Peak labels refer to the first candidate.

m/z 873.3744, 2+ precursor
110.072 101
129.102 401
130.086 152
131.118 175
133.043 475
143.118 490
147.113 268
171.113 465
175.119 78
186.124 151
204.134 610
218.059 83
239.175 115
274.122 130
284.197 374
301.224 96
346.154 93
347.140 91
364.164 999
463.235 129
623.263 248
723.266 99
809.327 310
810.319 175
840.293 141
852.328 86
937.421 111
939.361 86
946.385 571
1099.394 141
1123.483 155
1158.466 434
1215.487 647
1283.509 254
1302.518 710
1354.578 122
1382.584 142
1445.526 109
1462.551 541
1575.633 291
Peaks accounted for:
y1+ +K: 147.113
y2+ +G: 204.134
y3+ +C(cam): 364.164
y4+ +V: 463.235
y5+ +C(cam): 623.263
y7+ +GE: 809.327
y8+ +H: 946.385
y10+ +PD: 1158.466
y11+ +G: 1215.487
y12+ +S: 1302.518
y13+ +C(cam): 1462.551
y14+ +L: 1575.633
b2+ +GL: 171.113
b3+ +L: 284.197
b9+: 937.421
b11+ +GE: 1123.483
b12+ +C(cam): 1283.509
b13+ +V: 1382.584
y1-H2O+: 129.102
y1-NH3+: 130.086
y2-H2O+: 186.124
y3-H2O+: 346.154
y3-NH3+: 347.140
y13-NH3+: 1445.526
y13-NH3++: 723.266
a2+: 143.118
int. C(cam)G: 218.059
int. LC(cam): 274.122
immonium H: 110.072
immonium C(cam): 133.043
Candidates: {"GLLC(cam)SGPDHGEC(cam)VC(cam)GK": "99%"}
Modifications: carbamidomethylation on C4, carbamidomethylation on C12 and carbamidomethylation on C14
Chemical formula: C69H112N22O25S3
Mass error: +0.7 ppm
Matched intensity: 89%
Cleavages seen: 12 of 15
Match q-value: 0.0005

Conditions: The study's record names Spodoptera frugiperda and Trichoplusia ni. Recorded for this sample: strain: Sf21; material: cells; extract: tryptic peptides, high pH reversed-phase prefractionated; method: MaxQuant Andromeda peak list, HCD FTMS. Proteolysis was carried out with trypsin. These are deconvoluted peaks, so an ion of higher charge, the precursor included, can appear at its 1+ m/z.